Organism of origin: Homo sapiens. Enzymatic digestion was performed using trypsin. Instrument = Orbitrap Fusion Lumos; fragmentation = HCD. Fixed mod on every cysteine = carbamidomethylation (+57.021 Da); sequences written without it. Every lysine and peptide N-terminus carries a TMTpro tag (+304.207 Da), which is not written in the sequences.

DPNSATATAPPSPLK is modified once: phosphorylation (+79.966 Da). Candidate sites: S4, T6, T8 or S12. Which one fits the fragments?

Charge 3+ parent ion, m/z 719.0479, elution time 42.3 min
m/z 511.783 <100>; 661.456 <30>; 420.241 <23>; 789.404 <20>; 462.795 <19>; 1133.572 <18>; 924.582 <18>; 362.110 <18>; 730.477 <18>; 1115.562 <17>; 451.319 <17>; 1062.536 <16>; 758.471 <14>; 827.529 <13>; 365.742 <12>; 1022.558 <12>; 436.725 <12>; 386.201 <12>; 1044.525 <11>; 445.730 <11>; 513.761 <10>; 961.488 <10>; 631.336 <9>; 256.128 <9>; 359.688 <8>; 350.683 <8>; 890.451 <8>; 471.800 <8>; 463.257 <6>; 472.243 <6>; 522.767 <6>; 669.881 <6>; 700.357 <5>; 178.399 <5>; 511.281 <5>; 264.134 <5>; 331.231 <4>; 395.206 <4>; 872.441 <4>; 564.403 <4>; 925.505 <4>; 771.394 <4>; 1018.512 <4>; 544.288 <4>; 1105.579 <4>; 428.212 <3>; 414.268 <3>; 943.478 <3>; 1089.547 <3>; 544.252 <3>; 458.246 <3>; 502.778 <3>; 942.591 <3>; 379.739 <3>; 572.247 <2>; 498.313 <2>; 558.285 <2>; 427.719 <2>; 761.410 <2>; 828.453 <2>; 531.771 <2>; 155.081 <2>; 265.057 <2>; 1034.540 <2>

Modification site S12, peptide DPNSATATAPPS(+79.97)PLK. S12, not T8, is consistent with y6++ at 511.783, b8 at 1062.536 and b9 at 1133.572. What is seen for y6++ at 511.783, b8 at 1062.536 and b9 at 1133.572 fits S12 and does not fit T6. The fragment evidence, y6++ at 511.783, b5 at 789.404 and b9 at 1133.572, agrees with S12 but not with S4.

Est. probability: 99%
Peak annotations:
| m/z | ion |
|---|---|
| 451.32 | y1 |
| 564.40 | y2 |
| 661.46 | y3 |
| 331.23 | y3++ |
| 828.45 | y4 |
| 925.51 | y5 |
| 463.26 | y5++ |
| 1022.56 | y6 |
| 511.78 | y6++ |
| 420.24 | b1 |
| 631.34 | b3 |
| 789.40 | b5 |
| 890.45 | b6 |
| 961.49 | b7 |
| 1062.54 | b8 |
| 1133.57 | b9 |
| 730.48 | y4-H3PO4 |
| 365.74 | y4-H3PO4++ |
| 827.53 | y5-H3PO4 |
| 414.27 | y5-H3PO4++ |
| 924.58 | y6-H3PO4 |
| 462.80 | y6-H3PO4++ |
| 502.78 | y6-H2O++ |
| 498.31 | y7-H3PO4++ |
| 700.36 | b4-H2O |
| 771.39 | b5-H2O |
| 872.44 | b6-H2O |
| 943.48 | b7-H2O |
| 1044.53 | b8-H2O |
| 1115.56 | b9-H2O |
| 761.41 | a5 |
| 1034.54 | a8 |
| 1105.58 | a9 |
| 265.06 | int(PS(+79.97)) |
| 362.11 | int(PPS(+79.97)) |
| 572.25 | int(PPS(+79.97)PL) |